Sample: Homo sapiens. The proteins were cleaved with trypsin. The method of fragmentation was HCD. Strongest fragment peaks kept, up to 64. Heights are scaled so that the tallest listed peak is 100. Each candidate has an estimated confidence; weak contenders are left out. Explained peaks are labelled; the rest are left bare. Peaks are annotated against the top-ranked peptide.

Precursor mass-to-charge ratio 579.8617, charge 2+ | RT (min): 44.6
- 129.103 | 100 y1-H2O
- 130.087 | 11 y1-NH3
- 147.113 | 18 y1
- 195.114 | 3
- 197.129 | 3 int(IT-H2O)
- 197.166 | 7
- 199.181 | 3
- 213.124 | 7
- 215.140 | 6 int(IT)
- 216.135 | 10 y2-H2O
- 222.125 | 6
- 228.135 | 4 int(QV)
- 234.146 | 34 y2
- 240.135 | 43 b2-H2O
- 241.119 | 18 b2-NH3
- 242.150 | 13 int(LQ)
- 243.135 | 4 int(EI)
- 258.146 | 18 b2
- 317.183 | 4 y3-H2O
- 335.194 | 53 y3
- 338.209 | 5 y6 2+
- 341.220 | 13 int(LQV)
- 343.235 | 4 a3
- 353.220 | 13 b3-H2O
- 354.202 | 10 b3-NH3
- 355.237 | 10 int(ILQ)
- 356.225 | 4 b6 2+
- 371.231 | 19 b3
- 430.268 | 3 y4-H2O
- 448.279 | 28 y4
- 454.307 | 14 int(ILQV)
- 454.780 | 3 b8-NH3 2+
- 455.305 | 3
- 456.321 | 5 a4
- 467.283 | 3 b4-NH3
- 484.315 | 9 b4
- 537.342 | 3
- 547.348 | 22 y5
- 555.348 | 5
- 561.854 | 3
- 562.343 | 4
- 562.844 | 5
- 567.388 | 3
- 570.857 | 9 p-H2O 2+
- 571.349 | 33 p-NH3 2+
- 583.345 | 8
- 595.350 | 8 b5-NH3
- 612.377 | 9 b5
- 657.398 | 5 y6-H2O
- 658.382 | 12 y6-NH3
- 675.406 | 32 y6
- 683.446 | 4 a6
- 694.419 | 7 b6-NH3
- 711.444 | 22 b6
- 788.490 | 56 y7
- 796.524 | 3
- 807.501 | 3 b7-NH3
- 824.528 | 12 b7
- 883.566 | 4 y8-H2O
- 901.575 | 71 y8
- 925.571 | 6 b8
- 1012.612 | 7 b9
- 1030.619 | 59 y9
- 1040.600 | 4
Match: KEILQVITSK (prob. 0.99)
Mods: none
Elemental formula: C52H95N13O16
Calculated mass: 1157.7020 Da
Matched intensity: 93%
Backbone bonds with an ion: 9 of 9
Taxon: Homo sapiens
Precursor neutral mass: 1157.709 Da
Stretches of unproven order: none